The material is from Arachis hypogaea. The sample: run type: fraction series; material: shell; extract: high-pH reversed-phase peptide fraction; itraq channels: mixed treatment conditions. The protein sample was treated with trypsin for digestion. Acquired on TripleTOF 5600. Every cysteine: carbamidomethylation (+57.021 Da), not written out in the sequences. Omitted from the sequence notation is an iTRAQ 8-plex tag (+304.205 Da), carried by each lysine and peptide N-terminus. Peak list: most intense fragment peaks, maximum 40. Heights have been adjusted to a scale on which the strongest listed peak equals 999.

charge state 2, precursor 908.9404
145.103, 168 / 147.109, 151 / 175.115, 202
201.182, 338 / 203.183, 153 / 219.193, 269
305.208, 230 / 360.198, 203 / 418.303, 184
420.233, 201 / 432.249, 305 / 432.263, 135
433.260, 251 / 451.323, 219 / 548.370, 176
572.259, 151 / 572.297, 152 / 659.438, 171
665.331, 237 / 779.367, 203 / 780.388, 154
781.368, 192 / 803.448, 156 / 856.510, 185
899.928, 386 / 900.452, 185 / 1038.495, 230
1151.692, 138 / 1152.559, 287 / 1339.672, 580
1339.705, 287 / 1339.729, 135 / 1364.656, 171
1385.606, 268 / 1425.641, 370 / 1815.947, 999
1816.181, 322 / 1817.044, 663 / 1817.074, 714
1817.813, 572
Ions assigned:
432.263	y4
1038.495	y9
1152.559	y10
1425.641	y13
665.331	b4
1385.606	b10
899.928	p-H2O++
Peptide: SSADNWASFDVASR
Match probability: 90%
Mods: only the fixed ones
Chemical formula: C71[13C]7H117N22[15N]O27
Monoisotopic mass: 1815.8694 Da
Error: -1.8 ppm
Bond coverage: 4 of 13
Protein match: Arf-GAP domain-containing protein (Ahy_A05g023106, A0A445D2X9)
Residues: 329-342
Order not shown by the fragments: S2-D4, W6-D10, V11-R14